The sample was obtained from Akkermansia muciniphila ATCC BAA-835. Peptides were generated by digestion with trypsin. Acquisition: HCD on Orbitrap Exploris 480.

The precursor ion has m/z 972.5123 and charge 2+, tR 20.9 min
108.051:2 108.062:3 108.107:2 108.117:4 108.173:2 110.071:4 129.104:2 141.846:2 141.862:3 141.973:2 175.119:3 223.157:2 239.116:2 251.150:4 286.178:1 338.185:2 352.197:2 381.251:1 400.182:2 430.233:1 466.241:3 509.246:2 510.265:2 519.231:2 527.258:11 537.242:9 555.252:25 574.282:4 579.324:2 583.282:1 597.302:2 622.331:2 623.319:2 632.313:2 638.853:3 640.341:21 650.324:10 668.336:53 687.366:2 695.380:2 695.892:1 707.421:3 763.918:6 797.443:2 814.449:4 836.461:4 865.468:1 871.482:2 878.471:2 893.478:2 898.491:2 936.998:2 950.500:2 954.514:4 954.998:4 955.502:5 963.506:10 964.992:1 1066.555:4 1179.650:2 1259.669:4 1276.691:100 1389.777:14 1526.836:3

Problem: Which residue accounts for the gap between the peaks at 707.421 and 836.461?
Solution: A residue mass of 129.043, that of glutamate (E), matches the observed gap of 129.040.

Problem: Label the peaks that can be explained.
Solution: H immonium (110.071) | y1 (175.119) | internal HL-28 (223.157) | internal TH (239.116) | internal HL (251.150) | y2 (338.185) | internal THL (352.197) | b5-18 (400.182) | y3 (466.241) | a6 (527.258) | b6-18 (537.242) | b6 (555.252) | y4 (579.324) | y10^2+ (638.853) | a7 (640.341) | b7-18 (650.324) | b7 (668.336) | y11^2+ (695.380) | y5 (707.421) | y12^2+ (763.918) | y13^2+ (814.449) | y6 (836.461) | b9 (878.471) | y15^2+ (893.478) | y16^2+ (936.998) | parent-18^2+ (963.506) | y8 (1066.555) | y9 (1179.650) | y10-17 (1259.669) | y10 (1276.691) | y11 (1389.777) | y12 (1526.836)

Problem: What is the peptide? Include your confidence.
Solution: ASGTTHLPLTEEKIQYR
Est. probability: 99%

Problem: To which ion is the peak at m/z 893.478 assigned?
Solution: m/z 893.478 is identified as y15^2+, representing the last 15 residues (GTTHLPLTEEKIQYR), charge 2+.

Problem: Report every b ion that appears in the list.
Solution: b6, b7 and b9.

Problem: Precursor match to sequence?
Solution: We calculate m/z 972.5129, so the error is -0.6 ppm.